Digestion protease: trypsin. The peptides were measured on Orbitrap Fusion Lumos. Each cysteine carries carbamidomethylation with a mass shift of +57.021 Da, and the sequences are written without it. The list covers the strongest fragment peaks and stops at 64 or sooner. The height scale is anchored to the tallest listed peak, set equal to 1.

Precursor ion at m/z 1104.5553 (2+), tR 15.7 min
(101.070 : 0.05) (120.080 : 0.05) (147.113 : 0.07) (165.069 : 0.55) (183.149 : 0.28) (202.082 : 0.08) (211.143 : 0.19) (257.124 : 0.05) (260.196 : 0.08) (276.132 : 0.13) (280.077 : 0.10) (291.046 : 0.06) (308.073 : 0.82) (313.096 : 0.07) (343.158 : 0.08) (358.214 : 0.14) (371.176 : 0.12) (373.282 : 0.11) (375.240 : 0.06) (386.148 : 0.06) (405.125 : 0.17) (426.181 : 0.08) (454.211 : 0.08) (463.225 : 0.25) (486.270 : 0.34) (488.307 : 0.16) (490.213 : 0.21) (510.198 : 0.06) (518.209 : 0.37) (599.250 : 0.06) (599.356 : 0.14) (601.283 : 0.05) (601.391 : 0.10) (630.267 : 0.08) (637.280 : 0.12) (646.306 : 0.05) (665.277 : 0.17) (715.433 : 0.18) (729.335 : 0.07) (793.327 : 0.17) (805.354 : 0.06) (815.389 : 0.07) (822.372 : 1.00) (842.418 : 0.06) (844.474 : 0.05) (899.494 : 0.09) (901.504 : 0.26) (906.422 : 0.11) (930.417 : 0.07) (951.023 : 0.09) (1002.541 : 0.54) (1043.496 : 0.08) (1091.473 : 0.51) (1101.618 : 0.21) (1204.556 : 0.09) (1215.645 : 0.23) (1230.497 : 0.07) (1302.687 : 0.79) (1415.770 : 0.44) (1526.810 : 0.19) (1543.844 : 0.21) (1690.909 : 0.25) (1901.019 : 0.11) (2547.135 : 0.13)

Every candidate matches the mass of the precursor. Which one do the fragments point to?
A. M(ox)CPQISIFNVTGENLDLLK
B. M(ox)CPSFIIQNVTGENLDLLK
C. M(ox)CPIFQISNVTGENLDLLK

C: M(ox)CPIFQISNVTGENLDLLK. Matched fragment ions of the b and y series: 15 for A, 15 for B and 23 for C.

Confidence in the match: very strong
Labelled peaks:
mz,ion
101.070,imm. Q
120.080,imm. F
147.113,y1+
183.149,internal-PI-CO
202.082,internal-SN
211.143,internal-PI
260.196,y2+
276.132,internal-FQ
280.077,a2+
308.073,b2+
343.158,internal-NLD
358.214,internal-PIF
371.176,internal-CPI
373.282,y3+
405.125,b3+
454.211,b4-CH4SO+
486.270,internal-PIFQ
488.307,y4+
490.213,a4+
518.209,b4+
599.356,internal-PIFQI
601.283,b5-CH4SO+
601.391,y5+
637.280,a5+
665.277,b5+
715.433,y6+
729.335,b6-CH4SO+
793.327,b6+
842.418,b7-CH4SO+
844.474,y7+
901.504,y8+
906.422,b7+
951.023,y17++
1002.541,y9+
1043.496,b9-CH4SO+
1101.618,y10+
1215.645,y11+
1302.687,y12+
1415.770,y13+
1526.810,y14-NH3+
1543.844,y14+
1690.909,y15+
1901.019,y17+